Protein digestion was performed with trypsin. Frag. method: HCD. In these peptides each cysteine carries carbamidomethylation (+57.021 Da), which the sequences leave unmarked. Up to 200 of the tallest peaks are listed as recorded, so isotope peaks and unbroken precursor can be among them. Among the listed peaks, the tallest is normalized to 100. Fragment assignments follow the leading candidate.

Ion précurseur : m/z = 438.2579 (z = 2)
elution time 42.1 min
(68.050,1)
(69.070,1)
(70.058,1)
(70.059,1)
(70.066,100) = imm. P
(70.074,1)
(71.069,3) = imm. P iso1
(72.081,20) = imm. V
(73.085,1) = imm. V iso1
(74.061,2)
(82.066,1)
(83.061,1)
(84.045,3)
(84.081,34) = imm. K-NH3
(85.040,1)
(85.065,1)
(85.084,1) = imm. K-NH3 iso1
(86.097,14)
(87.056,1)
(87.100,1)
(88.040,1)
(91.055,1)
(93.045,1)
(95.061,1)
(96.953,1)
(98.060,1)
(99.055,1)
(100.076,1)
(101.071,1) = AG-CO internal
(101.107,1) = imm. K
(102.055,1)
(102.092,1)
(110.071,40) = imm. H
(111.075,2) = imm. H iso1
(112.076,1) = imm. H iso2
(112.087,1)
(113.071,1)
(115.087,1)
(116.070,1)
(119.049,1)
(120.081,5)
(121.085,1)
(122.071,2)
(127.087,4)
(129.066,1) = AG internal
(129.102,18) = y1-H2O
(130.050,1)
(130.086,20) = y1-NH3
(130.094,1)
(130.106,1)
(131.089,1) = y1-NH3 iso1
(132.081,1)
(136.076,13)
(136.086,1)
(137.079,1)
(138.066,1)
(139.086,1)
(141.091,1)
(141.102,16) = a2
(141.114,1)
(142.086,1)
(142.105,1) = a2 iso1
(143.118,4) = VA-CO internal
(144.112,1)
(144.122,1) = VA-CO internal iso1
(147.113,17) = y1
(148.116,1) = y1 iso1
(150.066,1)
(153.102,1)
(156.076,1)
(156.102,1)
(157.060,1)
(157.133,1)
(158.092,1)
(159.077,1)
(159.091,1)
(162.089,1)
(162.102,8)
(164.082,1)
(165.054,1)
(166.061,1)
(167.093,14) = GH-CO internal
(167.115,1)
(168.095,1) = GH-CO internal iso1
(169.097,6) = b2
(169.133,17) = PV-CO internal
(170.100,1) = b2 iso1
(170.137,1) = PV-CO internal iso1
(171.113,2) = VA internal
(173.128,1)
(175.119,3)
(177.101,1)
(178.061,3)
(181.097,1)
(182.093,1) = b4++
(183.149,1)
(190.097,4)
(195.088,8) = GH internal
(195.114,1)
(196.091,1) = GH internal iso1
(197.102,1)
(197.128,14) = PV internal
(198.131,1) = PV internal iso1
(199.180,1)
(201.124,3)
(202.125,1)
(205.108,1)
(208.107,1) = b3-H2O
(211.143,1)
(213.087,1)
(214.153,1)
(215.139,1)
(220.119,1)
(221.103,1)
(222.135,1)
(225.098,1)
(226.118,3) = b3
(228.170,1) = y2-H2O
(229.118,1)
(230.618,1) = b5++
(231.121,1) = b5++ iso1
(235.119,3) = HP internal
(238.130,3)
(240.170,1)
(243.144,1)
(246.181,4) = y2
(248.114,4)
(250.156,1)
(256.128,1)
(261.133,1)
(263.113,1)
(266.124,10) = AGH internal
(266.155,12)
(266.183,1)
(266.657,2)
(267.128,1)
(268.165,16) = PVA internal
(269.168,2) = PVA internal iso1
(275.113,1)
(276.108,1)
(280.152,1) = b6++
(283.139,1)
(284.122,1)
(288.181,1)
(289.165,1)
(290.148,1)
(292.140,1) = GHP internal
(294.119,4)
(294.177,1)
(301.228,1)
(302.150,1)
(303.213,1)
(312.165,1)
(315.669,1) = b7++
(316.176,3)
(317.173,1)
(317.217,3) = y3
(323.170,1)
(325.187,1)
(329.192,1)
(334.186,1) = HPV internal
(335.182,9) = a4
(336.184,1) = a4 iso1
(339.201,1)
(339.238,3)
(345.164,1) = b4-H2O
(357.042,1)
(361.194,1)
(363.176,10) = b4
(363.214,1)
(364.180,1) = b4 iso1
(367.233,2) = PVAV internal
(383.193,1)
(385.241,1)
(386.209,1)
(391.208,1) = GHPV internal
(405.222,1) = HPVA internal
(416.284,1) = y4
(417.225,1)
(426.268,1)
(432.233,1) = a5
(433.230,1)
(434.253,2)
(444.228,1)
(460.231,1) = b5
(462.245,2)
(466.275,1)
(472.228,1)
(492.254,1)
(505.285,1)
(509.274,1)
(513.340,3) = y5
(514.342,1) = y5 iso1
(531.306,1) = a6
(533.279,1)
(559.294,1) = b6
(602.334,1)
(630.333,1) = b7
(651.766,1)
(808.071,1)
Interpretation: PAGHPVAVK, probability 0.99
Formula: C40H66N12O10
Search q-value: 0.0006
Stretches of unproven order: P1-A2